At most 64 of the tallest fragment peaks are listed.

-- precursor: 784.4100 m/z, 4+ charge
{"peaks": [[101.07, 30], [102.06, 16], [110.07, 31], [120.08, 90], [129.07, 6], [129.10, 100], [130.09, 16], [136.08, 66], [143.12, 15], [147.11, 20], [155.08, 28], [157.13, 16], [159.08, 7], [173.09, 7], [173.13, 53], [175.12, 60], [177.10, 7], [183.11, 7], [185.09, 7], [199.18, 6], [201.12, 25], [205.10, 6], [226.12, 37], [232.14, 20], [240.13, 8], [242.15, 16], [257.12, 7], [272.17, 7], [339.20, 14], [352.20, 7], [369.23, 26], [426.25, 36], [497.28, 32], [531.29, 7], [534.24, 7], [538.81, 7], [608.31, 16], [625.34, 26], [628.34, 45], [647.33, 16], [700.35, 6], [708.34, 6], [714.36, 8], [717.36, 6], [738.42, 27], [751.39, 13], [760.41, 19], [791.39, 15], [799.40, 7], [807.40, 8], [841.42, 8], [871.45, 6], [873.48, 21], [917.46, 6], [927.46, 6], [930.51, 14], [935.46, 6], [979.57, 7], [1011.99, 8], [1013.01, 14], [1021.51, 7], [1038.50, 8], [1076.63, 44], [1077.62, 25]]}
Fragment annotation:
mz,ion
175.12,y1
272.17,y2
369.23,y3
426.25,y4
497.28,y5
625.34,y6
738.42,y7
979.57,y10
1076.63,y11
538.81,y11++
751.39,b16++
352.20,y3-NH3
608.31,y6-NH3
1021.51,y22-NH3++
534.24,b4-NH3
647.33,b5-NH3
760.41,b6-NH3
873.48,b7-NH3
930.51,b8-NH3
714.36,b15-NH3++
101.07,a1
226.12,PGA internal
242.15,LGA internal
257.12,AGQ internal
339.20,PGAL internal
102.06,imm(E)
110.07,imm(H)
Likeliest peptide: QRHELLLGAGSGPGAGQQQATPGALLQAGPPR as its M+1 isotope (25%); alternatively QRHELLLGAGSGPGAGQQQ(+0.98)ATPGALLQAGPPR (20%); alternatively QRHELLLGAGSGPGAGQ(+0.98)QQATPGALLQAGPPR (20%); alternatively QRHELLLGAGSGPGAGQQ(+0.98)QATPGALLQAGPPR (20%)
Protein: U5 small nuclear ribonucleoprotein 40 kDa protein (SNRNP40, Q96DI7)
Protein positions: 20-51
Protein's organism: Homo sapiens
Neutral mass: 3133.611 Da (M+1 peak)

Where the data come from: Derived from Homo sapiens. Digestion was done with trypsin. Precursor fragmentation: HCD.